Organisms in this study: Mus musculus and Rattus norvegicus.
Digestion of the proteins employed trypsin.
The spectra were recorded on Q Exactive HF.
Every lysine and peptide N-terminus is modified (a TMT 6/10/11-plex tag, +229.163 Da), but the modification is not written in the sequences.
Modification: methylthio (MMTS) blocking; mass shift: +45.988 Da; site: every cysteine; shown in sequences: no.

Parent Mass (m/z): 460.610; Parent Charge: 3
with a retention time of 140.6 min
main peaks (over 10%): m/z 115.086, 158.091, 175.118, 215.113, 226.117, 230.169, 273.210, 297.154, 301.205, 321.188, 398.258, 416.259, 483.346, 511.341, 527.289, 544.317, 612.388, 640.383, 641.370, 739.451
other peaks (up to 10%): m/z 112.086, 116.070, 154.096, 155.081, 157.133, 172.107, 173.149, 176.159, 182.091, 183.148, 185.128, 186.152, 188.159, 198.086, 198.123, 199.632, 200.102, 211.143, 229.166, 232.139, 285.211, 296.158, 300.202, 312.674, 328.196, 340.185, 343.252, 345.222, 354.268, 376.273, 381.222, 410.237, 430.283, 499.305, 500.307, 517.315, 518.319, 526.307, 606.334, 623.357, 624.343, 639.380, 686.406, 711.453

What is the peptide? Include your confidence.
APLEVPQALGR 0.99

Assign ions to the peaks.
y1 at 175.118 | y2 at 232.139 | y3 at 345.222 | y4 at 416.259 | y5 at 544.317 | y6 at 641.370 | y6^2 at 321.188 | b1 at 301.205 | b2 at 398.258 | b3 at 511.341 | b4 at 640.383 | b5 at 739.451 | y1-NH3 at 158.091 | y2-NH3 at 215.113 | y3-NH3 at 328.196 | y5-NH3 at 527.289 | y6-NH3 at 624.343 | y6-NH3^2 at 312.674 | a1 at 273.210 | a3 at 483.346 | a4 at 612.388 | a5 at 711.453 | internal-AL-CO at 157.133 | internal-QA-CO at 172.107 | internal-PL-CO at 183.148 | internal-AL at 185.128 | internal-PQ-CO at 198.123 | internal-QA at 200.102 | internal-PL at 211.143 | internal-PQ at 226.117 | internal-PQA at 297.154 | internal-PLE at 340.185 | internal-PQAL at 410.237 | imm. R-NH3 at 112.086 | tag ion at 230.169

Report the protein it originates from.
Chondroitin sulfate proteoglycan 4 (Cspg4, Q8VHY0, Mus musculus), residues 1953 to 1963 (shared; other genes: 1).

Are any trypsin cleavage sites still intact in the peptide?
No, none.

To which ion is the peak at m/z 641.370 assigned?
At m/z 641.370 the ion is y6, which denotes the last 6 residues (PQALGR), charge 1+.